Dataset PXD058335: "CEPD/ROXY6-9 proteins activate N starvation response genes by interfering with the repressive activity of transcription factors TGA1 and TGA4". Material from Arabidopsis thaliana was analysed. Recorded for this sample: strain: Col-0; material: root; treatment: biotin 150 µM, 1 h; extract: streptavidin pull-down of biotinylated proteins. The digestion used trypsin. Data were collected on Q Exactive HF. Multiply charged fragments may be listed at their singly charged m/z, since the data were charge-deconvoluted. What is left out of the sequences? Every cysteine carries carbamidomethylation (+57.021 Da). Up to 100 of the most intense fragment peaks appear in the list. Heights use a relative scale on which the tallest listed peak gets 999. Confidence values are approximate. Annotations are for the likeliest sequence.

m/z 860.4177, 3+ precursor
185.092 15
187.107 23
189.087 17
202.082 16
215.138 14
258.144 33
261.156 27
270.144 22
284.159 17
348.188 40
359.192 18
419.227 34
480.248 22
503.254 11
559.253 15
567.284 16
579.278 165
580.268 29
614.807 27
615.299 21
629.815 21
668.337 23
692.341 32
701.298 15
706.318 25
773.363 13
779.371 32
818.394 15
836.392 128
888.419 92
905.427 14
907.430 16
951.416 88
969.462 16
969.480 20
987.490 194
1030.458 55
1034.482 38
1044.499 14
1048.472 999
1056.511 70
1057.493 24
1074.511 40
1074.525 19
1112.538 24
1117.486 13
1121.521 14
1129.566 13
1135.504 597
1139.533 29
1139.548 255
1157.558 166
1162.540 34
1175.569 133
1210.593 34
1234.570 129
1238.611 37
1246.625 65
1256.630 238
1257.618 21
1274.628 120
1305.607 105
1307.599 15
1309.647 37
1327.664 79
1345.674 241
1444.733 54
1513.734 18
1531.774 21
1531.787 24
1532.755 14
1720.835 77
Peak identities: 261.156 [y3 +GGK], 348.188 [y4 +S], 419.227 [y5 +A], 692.341 [y7 +LC], 779.371 [y8 +S], 836.392 [y9 +G], 951.416 [y10 +D], 1048.472 [y11 +P], 1135.504 [y12 +S], 1234.570 [y13 +V], 1305.607 [y14 +A], 1139.548 [y24^2], 189.087 [b2 +ST], 567.284 [b6], 668.337 [b7 +T], 888.419 [b9 +GY], 987.490 [b10 +V], 1074.525 [b11 +S], 1175.569 [b12 +T], 1274.628 [b13 +V], 1345.674 [b14 +A], 1444.733 [b15 +V], 1531.774 [b16 +S], 187.107 [y2-NH3], 1030.458 [y11-H2O], 1117.486 [y12-H2O], 559.253 [y12-H2O^2], 284.159 [b3-H2O], 969.480 [b10-H2O], 1056.511 [b11-H2O], 1157.558 [b12-H2O], 579.278 [b12-H2O^2], 1256.630 [b13-H2O], 1327.664 [b14-H2O], 185.092 [SP internal], 202.082 [SGG internal], 215.138 [TL internal], 258.144 [AVS internal], 359.192 [STVA internal]
Possible peptides:
- STLAGHTGYVSTVAVSPDGSLCASGGK (confidence 0.99)
Elemental formula: C108H175N31O40S; Theoretical neutral mass: 2578.2333 Da; Bond coverage: 19 of 26; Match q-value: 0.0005; From protein: Small ribosomal subunit protein RACK1z (RACK1A, O24456); Protein positions: 188-214; Protein's organism: Arabidopsis thaliana; Observed mass: 2578.231 Da; Order taken from the database: S1-T2, A4-H6, G8-Y9, L21-C22, G25-K27